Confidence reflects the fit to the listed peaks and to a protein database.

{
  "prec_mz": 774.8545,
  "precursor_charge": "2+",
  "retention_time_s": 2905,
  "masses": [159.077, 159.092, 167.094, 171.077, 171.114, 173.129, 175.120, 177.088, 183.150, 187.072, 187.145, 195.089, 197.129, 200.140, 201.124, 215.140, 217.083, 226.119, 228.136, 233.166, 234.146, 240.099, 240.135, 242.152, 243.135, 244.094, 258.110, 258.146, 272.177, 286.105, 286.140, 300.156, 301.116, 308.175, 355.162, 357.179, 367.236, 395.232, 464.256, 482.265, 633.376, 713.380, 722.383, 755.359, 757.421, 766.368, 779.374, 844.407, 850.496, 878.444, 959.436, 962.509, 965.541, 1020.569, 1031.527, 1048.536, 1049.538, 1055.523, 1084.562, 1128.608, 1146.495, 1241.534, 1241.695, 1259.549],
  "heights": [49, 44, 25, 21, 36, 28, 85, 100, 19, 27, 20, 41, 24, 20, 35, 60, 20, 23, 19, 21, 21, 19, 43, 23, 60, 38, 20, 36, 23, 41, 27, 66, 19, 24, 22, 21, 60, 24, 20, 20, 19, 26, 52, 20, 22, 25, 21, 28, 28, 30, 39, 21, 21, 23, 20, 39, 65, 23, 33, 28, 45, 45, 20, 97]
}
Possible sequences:
1. LEGLGSSEADQDGLAS | highly likely
Modified residues: none
Elemental formula: C62H101N17O29
Species: Homo sapiens
Neutral mass: 1547.694 Da
Peptide ends: one end was not made by the enzyme
Residues the ladder does not order: L1-E2, L4-A9, Q11-G13, A15-S16
Peak assignments:
mz,ion
177.088,y2
1259.549,b13
300.156,b3
215.140,a2
243.135,b2
159.077,y2-H2O
1241.534,b13-H2O
240.135,LGS-H2O internal
959.436,b10
258.146,LGS internal
844.407,b9
286.140,DGL internal
395.232,b4-H2O
242.152,GLA internal
357.179,EGLG internal
755.359,b8-H2O
228.136,GLG internal
301.116,QDG internal

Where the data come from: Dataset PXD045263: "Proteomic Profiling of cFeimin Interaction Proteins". Organism(s): Homo sapiens. Recorded for this sample: strain: HSkMC; material: skeletal muscle cells; genotype: overexpression of Flag-tagged cFeimin; treatment: adenoviral infection; bait Flag-cFeimin; time: 48 h differentiation; extract: anti-Flag (DYKDDDK) agarose pull-down; fraction: gel region 50-75 kDa. For digestion, trypsin was used. Setup: Orbitrap Fusion, HCD.